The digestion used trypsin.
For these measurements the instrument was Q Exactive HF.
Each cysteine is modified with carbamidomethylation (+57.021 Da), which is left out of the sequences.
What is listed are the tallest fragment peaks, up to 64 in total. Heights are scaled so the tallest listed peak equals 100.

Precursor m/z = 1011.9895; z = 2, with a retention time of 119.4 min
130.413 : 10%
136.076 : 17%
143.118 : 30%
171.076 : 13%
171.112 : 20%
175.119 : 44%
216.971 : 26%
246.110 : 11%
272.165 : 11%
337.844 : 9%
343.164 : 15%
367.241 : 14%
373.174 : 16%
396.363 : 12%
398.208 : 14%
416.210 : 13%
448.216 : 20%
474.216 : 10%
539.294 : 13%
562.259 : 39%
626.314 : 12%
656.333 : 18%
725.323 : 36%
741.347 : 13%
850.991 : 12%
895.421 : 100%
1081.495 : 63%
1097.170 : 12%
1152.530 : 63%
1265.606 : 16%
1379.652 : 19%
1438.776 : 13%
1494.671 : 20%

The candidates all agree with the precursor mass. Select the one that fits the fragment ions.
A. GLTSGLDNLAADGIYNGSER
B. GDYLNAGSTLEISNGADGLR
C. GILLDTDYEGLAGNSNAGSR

Option A. b and y ions matched: 13 for A, 1 for B and 2 for C.

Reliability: 99%
Marked peaks:
136.076 imm(Y)
143.118 a2
171.112 b2
175.119 y1
246.110 int TSG
272.165 b3
343.164 int LDN
373.174 int SGLD
398.208 b5-H2O
416.210 b5
448.216 y4
562.259 y5
626.314 b7-H2O
725.323 y6
741.347 b8-NH3
895.421 y8
1081.495 y10
1152.530 y11
1265.606 y12
1379.652 y13
1494.671 y14